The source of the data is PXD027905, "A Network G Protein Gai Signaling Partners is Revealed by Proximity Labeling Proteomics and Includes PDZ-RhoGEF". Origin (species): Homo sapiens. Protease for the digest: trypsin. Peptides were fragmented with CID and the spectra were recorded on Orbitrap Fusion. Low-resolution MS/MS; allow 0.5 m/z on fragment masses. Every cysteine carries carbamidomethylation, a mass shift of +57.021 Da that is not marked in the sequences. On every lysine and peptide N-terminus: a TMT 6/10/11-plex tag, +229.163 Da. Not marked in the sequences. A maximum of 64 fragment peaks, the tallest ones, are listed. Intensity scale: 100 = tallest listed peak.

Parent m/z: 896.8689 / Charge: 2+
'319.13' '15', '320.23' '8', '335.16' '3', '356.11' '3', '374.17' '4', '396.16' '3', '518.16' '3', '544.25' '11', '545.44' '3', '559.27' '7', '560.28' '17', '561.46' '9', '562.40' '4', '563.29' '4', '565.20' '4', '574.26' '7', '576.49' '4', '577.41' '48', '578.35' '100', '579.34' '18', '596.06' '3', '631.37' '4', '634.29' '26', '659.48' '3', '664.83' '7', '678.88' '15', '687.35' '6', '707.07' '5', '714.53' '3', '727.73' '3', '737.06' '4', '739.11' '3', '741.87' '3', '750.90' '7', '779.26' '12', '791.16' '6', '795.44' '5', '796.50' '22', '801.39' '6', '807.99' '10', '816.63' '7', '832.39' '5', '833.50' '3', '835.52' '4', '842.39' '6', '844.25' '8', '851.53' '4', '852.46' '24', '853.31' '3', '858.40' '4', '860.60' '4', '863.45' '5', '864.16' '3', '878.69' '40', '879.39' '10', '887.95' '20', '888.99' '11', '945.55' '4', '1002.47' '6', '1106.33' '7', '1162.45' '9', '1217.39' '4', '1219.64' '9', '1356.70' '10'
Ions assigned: 574.26 (y6), 791.16 (y8), 1106.33 (y13), 374.17 (b2), 559.27 (b4), 687.35 (b5), 801.39 (b7), 858.40 (b8), 945.55 (b9), 1002.47 (b10), 1162.45 (b11), 1219.64 (b12), 1356.70 (b13), 678.88 (b13(2+)), 779.26 (b16(2+)), 807.99 (b17(2+)), 1217.39 (y14-17), 356.11 (b2-18), 659.48 (a5), 887.95 (precursor-18(2+))
Candidates:
1. GSGQQGGGSGCGHGSGGC [0.99]
Mods: only the fixed ones; Theoretical neutral mass: 1791.7216 Da; Precursor error: +0.9 ppm; Explained intensity: 24%; Backbone bonds with an ion: 12 of 17; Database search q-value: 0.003; Termini: one end was not made by the enzyme